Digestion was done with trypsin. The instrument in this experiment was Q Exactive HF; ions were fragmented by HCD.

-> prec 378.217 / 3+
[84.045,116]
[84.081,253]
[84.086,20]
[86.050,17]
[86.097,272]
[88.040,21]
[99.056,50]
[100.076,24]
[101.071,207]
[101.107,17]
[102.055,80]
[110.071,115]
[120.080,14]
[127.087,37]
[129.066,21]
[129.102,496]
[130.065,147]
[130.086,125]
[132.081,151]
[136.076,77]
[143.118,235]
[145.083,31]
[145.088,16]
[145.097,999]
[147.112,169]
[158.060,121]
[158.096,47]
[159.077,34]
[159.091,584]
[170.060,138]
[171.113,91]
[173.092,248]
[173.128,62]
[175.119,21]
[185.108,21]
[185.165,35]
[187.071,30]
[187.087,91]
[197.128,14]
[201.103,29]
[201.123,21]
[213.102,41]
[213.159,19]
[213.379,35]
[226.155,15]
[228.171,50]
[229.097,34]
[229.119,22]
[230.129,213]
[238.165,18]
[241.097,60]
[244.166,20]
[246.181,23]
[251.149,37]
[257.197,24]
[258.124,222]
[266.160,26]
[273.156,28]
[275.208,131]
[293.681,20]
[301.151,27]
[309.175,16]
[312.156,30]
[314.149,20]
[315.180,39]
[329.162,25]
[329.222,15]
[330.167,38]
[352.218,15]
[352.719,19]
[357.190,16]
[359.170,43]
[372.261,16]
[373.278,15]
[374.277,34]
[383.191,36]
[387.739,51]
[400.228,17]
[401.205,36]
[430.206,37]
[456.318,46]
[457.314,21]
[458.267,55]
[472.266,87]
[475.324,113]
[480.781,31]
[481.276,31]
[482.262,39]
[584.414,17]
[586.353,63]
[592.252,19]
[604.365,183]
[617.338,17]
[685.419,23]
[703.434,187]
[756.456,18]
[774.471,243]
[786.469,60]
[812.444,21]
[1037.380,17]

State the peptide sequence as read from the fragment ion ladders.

The precursor ion (m/z 378.217, charge 3+) has a neutral mass of 1131.629 Da.

y series, read from the C-terminus, beginning at water plus a proton (19.018):
y1 147.112: +128.094 = K
y2 275.208: +128.096 = K
y3 374.277: +99.069 = V
y4 475.324: +101.047 = T
y5 604.365: +129.041 = E
y6 703.434: +99.069 = V
y7 774.471: +71.037 = A
Last y ion to MH+: 358.17 = a gap that this step does not resolve

The b ladder begins at 1.007 (a proton) and is read from the N-terminus:
b2 173.092: +172.085 = a gap that fits A + T (order open)
b3 359.170: +186.078 = W
b4 430.206: +71.036 = A

That gives <172.085>WAVETVKK; these steps do not settle the rest.

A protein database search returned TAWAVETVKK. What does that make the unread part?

172.085: TA, 172.085 by calculation
The peptide's calculated mass is 1131.629 Da.

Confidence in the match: 99%
Marked peaks: 147.112: y1; 275.208: y2; 374.277: y3; 475.324: y4; 238.165: y4 2+; 604.365: y5; 703.434: y6; 352.218: y6 2+; 774.471: y7; 387.739: y7 2+; 480.781: y8 2+; 173.092: b2; 359.170: b3; 430.206: b4; 129.102: y1-H2O; 130.086: y1-NH3; 257.197: y2-H2O; 457.314: y4-H2O; 586.353: y5-H2O; 293.681: y5-H2O 2+; 685.419: y6-H2O; 756.456: y7-H2O; 472.266: y8-NH3 2+; 145.097: a2; 143.118: internal-AV-CO; 171.113: internal-AV; 173.128: internal-TV-CO; 201.123: internal-TV; 228.171: internal-VK; 229.119: internal-VE; 230.129: internal-AW-CO; 258.124: internal-AW; 312.156: internal-VET-H2O; 329.162: internal-AWA; 330.167: internal-VET; 357.190: internal-WAV; 401.205: internal-AVET; 84.045: imm. E-H2O; 84.081: imm. K-NH3; 101.107: imm. K; 102.055: imm. E; 159.091: imm. W